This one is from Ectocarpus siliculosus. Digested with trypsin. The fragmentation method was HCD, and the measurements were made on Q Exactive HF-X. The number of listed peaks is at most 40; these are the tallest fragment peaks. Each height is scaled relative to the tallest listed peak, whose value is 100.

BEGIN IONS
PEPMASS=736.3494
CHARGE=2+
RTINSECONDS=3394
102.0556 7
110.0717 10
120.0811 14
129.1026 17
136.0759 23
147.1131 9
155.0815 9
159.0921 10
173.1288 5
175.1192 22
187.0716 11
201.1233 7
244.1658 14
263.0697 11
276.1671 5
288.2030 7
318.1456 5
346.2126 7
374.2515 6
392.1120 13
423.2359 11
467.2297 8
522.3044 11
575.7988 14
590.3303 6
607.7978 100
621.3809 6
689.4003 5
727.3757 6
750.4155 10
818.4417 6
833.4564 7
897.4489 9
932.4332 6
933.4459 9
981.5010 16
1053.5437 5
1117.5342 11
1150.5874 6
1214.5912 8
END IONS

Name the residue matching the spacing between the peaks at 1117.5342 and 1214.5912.
The observed gap, 97.0570, agrees with the residue mass of proline (P), 97.0528.

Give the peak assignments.
175.1192  y1
276.1671  y2
423.2359  y3
522.3044  y4
750.4155  y6
897.4489  y7
1117.5342  y9
1214.5912  y10
607.7978  y10(2+)
187.0716  b2
833.4564  y7-CH4SO
1053.5437  y9-CH4SO
1150.5874  y10-CH4SO
575.7988  y10-CH4SO(2+)
102.0556  a1
155.0815  int. PG
318.1456  int. PGY
346.2126  int. VVF
120.0811  imm(F)
136.0759  imm(Y)

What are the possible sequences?
  EGAPGYM(ox)EVVFTR (confidence 99%)

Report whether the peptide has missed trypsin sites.
No site was missed.

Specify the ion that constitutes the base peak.
m/z 607.7978: y10(2+), the last 10 residues (PGYMEVVFTR), charge 2+.